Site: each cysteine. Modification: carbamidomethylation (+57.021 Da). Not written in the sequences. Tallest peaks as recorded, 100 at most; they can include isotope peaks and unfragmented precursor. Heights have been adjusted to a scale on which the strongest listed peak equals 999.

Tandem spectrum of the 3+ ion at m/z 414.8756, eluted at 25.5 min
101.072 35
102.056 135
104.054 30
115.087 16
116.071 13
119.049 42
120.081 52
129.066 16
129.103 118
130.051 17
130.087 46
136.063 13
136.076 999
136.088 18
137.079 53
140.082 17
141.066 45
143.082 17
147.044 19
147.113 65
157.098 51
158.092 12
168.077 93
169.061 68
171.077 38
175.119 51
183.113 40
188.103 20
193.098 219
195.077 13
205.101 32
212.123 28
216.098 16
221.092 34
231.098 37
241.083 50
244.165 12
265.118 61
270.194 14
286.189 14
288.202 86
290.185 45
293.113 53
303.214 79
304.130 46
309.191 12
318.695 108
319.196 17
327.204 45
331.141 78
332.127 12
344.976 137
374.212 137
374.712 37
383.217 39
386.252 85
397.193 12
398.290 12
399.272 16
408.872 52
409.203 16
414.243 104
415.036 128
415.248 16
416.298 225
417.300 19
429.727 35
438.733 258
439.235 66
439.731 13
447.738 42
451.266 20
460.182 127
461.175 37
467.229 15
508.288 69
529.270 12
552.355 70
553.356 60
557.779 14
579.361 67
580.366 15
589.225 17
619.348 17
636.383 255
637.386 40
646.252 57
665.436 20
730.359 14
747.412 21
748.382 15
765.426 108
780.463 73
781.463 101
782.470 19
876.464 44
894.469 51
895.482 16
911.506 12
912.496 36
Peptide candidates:
1. QGYEEGYLRK	near certain
Chemical formula: C55H83N15O18
Calculated monoisotopic mass: 1241.6041 Da
Mass error: +0.7 ppm
Explained intensity: 63%
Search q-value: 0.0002
Organism: Clostridioides difficile
Neutral mass: 1241.605 Da
Order not shown by the fragments: Y7-L8
Peak labels: 147.113 = y1, 303.214 = y2, 579.361 = y4, 290.185 = y4 2+, 636.383 = y5, 318.695 = y5 2+, 765.426 = y6, 383.217 = y6 2+, 894.469 = y7, 447.738 = y7 2+, 529.270 = y8 2+, 557.779 = y9 2+, 129.103 = y1-H2O, 130.087 = y1-NH3, 286.189 = y2-NH3, 398.290 = y3-H2O, 399.272 = y3-NH3, 747.412 = y6-H2O, 374.212 = y6-H2O 2+, 876.464 = y7-H2O, 438.733 = y7-H2O 2+, 168.077 = b2-H2O, 169.061 = b2-NH3, 331.141 = b3-H2O, 332.127 = b3-NH3, 460.182 = b4-H2O, 589.225 = b5-H2O, 646.252 = b6-H2O, 101.072 = a1, 158.092 = a2, 408.872 = p-H2O 3+, 193.098 = int GY-CO, 221.092 = int GY, 265.118 = int YE-CO, 270.194 = int LR, 293.113 = int YE, 102.056 = E immonium, 136.076 = Y immonium, 137.079 = Y immonium M+1, 319.196 = y5 2+ M+1, 374.712 = y6-H2O 2+ M+1, 409.203 = p-H2O 3+ M+1, 439.235 = y7-H2O 2+ M+1, 580.366 = y4 M+1, 637.386 = y5 M+1

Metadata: The sample was taken from Clostridioides difficile 630. Protease for the digest: trypsin. Acquired on Q Exactive HF with HCD.